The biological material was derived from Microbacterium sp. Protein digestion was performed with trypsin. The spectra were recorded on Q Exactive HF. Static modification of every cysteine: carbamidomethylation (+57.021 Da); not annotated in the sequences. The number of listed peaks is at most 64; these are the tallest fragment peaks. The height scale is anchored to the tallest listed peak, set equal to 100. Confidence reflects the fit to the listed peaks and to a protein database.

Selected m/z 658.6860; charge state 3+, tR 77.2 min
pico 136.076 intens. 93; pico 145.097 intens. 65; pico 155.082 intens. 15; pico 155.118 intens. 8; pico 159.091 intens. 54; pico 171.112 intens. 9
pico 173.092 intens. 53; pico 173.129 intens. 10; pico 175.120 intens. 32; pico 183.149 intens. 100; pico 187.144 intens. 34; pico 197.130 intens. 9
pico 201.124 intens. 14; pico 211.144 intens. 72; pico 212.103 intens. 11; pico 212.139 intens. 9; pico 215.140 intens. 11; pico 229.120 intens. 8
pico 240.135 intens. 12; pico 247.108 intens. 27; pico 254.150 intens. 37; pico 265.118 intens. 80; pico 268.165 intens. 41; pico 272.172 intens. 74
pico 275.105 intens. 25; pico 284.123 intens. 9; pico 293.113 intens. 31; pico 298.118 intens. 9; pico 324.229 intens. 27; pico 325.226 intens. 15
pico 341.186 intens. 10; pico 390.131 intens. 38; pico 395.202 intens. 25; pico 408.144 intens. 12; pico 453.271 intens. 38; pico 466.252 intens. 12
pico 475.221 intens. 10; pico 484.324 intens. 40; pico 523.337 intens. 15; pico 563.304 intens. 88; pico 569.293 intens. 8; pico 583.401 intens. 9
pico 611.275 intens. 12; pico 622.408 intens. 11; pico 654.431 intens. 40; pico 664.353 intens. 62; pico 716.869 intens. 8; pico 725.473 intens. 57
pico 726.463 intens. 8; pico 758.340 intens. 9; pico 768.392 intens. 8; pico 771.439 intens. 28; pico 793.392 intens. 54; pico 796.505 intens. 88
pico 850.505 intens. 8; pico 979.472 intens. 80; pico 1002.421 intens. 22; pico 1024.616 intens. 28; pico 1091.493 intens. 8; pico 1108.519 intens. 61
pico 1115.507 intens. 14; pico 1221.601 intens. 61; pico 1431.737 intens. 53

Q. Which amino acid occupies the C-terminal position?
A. Arginine (R)

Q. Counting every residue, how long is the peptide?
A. The peptide is 18 residues long.

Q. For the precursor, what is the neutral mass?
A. Mass (neutral) 1973.036 Da, computed as (m/z − 1.00728) × 3.

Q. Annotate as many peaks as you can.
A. a(2) (145.097), b(2)-H2O (155.082), imm W (159.091), internal-IG (171.112), b(2) (173.092), internal-TV-CO (173.129), y(1) (175.120), internal-PI-CO (183.149), internal-TI-CO (187.144), internal-VP (197.130), internal-TV (201.124), internal-PI (211.144), internal-TI (215.140), b(3)-H2O (268.165), y(2) (272.172), internal-PIL (324.229), internal-PILE (453.271), y(4) (466.252), y(5) (563.304), y(6) (664.353), internal-PILEWE (768.392), y(7) (793.392), y(8) (979.472), y(9)-NH3 (1091.493), y(9) (1108.519), y(10) (1221.601), y(12) (1431.737)

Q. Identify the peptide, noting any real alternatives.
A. ATIGTVPILEWETPGHPR (0.99)
Probably co-isolated: EYDIAAAVPIVR/2 at m/z 658.86, with b(2) (293.113), y(4) (484.324), y(6) (654.431), y(8) (796.505), y(10) (1024.616)